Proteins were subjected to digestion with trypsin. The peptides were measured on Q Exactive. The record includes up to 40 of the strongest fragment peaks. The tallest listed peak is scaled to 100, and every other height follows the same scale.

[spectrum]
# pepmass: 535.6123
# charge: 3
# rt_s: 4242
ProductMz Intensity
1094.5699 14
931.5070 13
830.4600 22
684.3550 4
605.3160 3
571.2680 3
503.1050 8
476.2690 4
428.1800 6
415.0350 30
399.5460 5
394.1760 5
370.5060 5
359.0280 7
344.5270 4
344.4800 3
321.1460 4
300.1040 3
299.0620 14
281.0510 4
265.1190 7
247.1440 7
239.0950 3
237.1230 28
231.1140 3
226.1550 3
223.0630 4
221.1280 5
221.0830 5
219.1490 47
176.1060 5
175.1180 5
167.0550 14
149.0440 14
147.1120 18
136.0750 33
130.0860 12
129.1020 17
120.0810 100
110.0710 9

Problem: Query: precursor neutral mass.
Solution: A neutral mass of 1603.815 Da follows from (m/z − 1.00728) × 3.

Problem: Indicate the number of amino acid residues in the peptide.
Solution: 13 amino acid residues.

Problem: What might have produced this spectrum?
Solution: VFTYYTPKEESIK
Match confidence: 99%

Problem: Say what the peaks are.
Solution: 147.1120 is y1+, 476.2690 is y4+, 605.3160 is y5+, 830.4600 is y7+, 931.5070 is y8+, 1094.5699 is y9+, 247.1440 is b2+, 129.1020 is y1-H2O+, 130.0860 is y1-NH3+, 219.1490 is a2+, 226.1550 is int(PK), 237.1230 is int(TY-CO), 265.1190 is int(TY), 428.1800 is int(TYY), 571.2680 is int(PKEES), 684.3550 is int(PKEESI), 120.0810 is immonium F, 136.0750 is immonium Y

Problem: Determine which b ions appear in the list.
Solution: b2.

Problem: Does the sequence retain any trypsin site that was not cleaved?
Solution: Number missed: 1, directly after K8.

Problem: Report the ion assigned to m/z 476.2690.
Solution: The annotation at m/z 476.2690 is y4+, which stands for the last 4 residues (ESIK), charge 1+.

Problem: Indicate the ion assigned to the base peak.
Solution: That's immonium F at m/z 120.0810, in other words the immonium ion of phenylalanine.